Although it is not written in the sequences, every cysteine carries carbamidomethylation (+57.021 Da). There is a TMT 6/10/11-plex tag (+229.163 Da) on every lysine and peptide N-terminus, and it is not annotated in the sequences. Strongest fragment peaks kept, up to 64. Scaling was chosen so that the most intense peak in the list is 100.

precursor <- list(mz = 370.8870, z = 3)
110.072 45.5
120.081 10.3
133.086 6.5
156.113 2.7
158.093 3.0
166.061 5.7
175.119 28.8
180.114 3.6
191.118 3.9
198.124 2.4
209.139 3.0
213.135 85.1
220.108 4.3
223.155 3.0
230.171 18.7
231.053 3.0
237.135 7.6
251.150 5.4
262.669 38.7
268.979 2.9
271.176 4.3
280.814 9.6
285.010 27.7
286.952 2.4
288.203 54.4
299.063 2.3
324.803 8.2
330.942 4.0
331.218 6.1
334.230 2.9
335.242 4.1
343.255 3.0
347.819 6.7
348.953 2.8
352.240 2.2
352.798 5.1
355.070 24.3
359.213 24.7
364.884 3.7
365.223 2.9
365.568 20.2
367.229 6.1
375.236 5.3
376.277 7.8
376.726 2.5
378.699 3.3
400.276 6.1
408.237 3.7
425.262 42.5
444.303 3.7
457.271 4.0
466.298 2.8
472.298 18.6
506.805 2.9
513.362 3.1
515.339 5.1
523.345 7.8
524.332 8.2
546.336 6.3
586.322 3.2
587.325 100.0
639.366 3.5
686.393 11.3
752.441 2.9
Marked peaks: imm(H) at 110.072, y1-NH3 at 158.093, y1 at 175.119, internal VH-CO at 209.139, y3^2+ at 213.135, internal HL-CO at 223.155, cleaved tag at 230.171, internal VH at 237.135, internal HL at 251.150, y4^2+ at 262.669, y2-NH3 at 271.176, y2 at 288.203, a1 at 331.218, b1 at 359.213, parent-H2O^3+ at 364.884, y6^2+ at 376.726, y3-NH3 at 408.237, y3 at 425.262, a2 at 444.303, b2 at 472.298, y4 at 524.332, b3 at 587.325, b4 at 686.393, y6 at 752.441
Likeliest peptide: ELDVHLR - 99%
Chemical formula: C46[13C]4H84N13[15N]O14; Monoisotopic mass: 1109.6396 Da; Share of listed intensity explained: 69%; Backbone bonds with an ion: 6 of 6; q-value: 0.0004; Measured neutral mass: 1109.639 Da

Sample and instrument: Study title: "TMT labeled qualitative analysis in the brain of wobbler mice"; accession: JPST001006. organism=Mus musculus. Conditions of this sample: material: brain; tmt mix: wobbler and wild type; fraction: 5. The peptides result from digestion with trypsin. Instrument: Q Exactive.